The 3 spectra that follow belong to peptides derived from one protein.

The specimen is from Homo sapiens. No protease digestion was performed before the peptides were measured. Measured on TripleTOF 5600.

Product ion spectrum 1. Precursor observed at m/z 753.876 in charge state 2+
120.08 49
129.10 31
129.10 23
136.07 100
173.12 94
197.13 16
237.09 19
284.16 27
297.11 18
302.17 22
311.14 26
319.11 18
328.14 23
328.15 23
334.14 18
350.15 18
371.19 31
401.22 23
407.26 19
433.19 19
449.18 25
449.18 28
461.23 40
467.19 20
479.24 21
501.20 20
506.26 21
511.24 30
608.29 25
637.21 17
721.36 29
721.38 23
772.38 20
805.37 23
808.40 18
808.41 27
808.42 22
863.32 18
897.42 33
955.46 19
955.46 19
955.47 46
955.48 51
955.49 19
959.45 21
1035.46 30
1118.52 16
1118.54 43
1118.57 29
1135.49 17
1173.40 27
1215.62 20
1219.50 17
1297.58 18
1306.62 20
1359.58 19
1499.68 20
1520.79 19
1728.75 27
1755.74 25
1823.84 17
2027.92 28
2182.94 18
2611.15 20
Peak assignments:
* 479.24 = y5
* 608.29 = y6
* 721.38 = y7
* 808.41 = y8
* 955.47 = y9
* 1118.54 = y10
* 1306.62 = y12
* 302.17 = b3
* 461.23 = y5-18
* 284.16 = b3-18
* 371.19 = b4-18
* 173.12 = a2
* 120.08 = Imm-F
* 136.07 = Imm-Y
Possible sequences: {"SLTSYFSIESSTKG": "99%"}

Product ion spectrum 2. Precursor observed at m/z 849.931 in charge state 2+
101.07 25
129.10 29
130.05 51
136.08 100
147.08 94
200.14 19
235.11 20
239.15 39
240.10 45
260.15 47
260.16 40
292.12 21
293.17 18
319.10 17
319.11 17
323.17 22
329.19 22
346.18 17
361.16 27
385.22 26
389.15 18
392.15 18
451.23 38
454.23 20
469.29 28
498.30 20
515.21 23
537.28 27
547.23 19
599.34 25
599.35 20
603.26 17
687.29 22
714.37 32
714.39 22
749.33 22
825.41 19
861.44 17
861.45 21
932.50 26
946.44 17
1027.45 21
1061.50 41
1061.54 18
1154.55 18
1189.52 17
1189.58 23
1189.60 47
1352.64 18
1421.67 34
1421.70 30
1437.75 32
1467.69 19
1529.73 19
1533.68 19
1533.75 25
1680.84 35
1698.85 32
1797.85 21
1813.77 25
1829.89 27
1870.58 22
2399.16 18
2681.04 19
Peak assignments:
* 147.08 = y1
* 260.16 = y2
* 385.22 = b4
* 498.30 = b5
* 599.35 = b6
* 714.37 = b7
* 861.44 = b8
* 932.50 = b9
* 1061.54 = b10
* 1189.58 = b11
* 1352.64 = b12
* 130.05 = y1-17
* 329.19 = y3-18
* 749.33 = y6-18
* 1421.67 = b13-18
* 1698.85 = p
* 136.08 = Imm-Y
Possible sequences: {"AAKNLTDFAEQYSIQ": "99%"}

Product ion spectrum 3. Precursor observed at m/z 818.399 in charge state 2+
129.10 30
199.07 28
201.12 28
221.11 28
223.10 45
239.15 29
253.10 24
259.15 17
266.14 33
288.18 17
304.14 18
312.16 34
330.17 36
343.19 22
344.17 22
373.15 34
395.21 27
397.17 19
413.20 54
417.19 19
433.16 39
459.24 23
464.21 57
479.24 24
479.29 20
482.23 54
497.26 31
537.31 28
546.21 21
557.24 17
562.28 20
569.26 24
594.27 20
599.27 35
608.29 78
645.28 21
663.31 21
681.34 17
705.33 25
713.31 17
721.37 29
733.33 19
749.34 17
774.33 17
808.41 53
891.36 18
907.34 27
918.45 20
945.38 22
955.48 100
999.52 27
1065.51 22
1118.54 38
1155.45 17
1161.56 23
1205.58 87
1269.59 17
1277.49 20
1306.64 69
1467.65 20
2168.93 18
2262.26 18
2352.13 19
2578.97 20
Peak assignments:
* 479.24 = y5
* 608.29 = y6
* 721.37 = y7
* 808.41 = y8
* 955.48 = y9
* 1118.54 = y10
* 1205.58 = y11
* 1306.64 = y12
* 330.17 = b3
* 199.07 = b2-18
* 312.16 = b3-18
* 413.20 = b4-18
* 663.31 = b6-18
Possible sequences: {"ESLTSYFSIESSTKG": "99%"}

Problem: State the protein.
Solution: Apolipoprotein B-100 (APOB, P04114).